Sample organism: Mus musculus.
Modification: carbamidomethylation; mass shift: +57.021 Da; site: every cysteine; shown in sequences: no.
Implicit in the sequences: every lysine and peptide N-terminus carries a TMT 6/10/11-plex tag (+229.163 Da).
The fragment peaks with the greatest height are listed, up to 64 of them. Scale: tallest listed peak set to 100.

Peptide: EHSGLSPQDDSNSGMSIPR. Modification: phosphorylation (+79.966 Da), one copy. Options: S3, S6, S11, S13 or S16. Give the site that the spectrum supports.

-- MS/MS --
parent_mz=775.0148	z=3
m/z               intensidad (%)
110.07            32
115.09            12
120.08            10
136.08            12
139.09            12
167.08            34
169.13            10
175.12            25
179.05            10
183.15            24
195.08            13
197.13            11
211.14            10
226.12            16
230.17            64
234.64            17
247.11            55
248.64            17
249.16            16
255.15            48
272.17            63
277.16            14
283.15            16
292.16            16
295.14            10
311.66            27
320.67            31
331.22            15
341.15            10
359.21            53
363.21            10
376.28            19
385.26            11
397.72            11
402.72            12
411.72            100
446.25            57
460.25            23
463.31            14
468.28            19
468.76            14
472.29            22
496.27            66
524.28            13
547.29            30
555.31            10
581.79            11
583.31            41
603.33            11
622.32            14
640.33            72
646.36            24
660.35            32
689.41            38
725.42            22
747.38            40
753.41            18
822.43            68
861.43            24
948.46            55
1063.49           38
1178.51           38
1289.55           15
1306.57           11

The assignment to S6 agrees with b4^2+ at 320.67, b3 at 583.31 and b4 at 640.33, while the assignment to S3 does not. S6 accounts for y9 at 948.46, y10 at 1063.49 and y11 at 1178.51, which S11 cannot do. Agreement with y7 at 747.38, y9 at 948.46 and y11 at 1178.51 is found for S6 but not for S13. The modified residue is S6: EHSGLS[+79.9663]PQDDSNSGMSIPR.

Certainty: 99%
Peak identities: 110.07 H immonium | 175.12 y1 | 183.15 IP-28 internal | 211.14 IP internal | 226.12 PQ internal | 230.17 intact tag | 248.64 b2^2+ | 255.15 y2-17 | 272.17 y2 | 283.15 b3-18^2+ | 292.16 b3^2+ | 311.66 b4-18^2+ | 320.67 b4^2+ | 331.22 a1 | 341.15 PQD internal | 359.21 b1 | 385.26 y3 | 411.72 b6-98^2+ | 460.25 b7-98^2+ | 468.28 a2 | 472.29 y4 | 496.27 b2 | 524.28 b8-98^2+ | 555.31 a3 | 581.79 b9-98^2+ | 583.31 b3 | 603.33 y5 | 622.32 b4-18 | 640.33 b4 | 660.35 y6 | 725.42 a5 | 747.38 y7 | 753.41 b5 | 822.43 b6-98 | 861.43 y8 | 948.46 y9 | 1063.49 y10 | 1178.51 y11 | 1289.55 y12-17 | 1306.57 y12